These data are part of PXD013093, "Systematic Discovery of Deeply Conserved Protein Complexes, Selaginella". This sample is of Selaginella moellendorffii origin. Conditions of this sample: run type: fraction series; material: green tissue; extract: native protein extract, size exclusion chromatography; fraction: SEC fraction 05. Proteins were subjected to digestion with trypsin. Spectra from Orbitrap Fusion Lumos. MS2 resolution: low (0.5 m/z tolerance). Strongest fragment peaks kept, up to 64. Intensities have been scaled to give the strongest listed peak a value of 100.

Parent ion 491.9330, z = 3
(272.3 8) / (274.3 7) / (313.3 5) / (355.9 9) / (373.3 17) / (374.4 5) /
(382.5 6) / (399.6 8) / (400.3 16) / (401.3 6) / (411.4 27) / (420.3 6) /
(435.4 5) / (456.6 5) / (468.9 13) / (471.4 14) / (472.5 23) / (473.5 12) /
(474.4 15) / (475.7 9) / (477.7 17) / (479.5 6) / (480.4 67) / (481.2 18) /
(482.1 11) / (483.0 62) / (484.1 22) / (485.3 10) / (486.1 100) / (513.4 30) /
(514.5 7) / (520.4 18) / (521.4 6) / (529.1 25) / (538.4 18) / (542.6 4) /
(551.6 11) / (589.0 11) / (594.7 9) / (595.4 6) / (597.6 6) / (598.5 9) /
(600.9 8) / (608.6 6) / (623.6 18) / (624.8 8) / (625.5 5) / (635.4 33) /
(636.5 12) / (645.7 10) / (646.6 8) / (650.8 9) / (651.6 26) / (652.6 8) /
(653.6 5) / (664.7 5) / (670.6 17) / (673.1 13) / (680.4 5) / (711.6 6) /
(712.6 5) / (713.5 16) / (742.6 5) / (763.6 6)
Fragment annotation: 274.3 -> y2 +VR, 373.3 -> y3 +V, 520.4 -> y4 +F, 635.4 -> y5 +D, 763.6 -> y6 +Q, 595.4 -> y10 2+, 400.3 -> b3 +RQD, 513.4 -> b4 +L, 711.6 -> b6 +PT, 551.6 -> b9 2+ +QDF, 600.9 -> b10 2+ +V, 411.4 -> b7-H2O 2+, 468.9 -> b8-H2O 2+, 486.1 -> parent-H2O 3+, 374.4 -> y3 13C, 514.5 -> b4 13C, 521.4 -> y4 13C, 636.5 -> y5 13C
Peptide call: RQDLPTQDFVVR
Estimated confidence: 99%
Not ruled out: nothing close
Mods: none
Chemical formula: C64H104N20O20
Theoretical neutral mass: 1472.7736 Da
Precursor mass error: +2.4 ppm
Share of listed intensity explained: 36%
Backbone bonds with an ion: 8 of 11
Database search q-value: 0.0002
Neutral mass: 1472.777 Da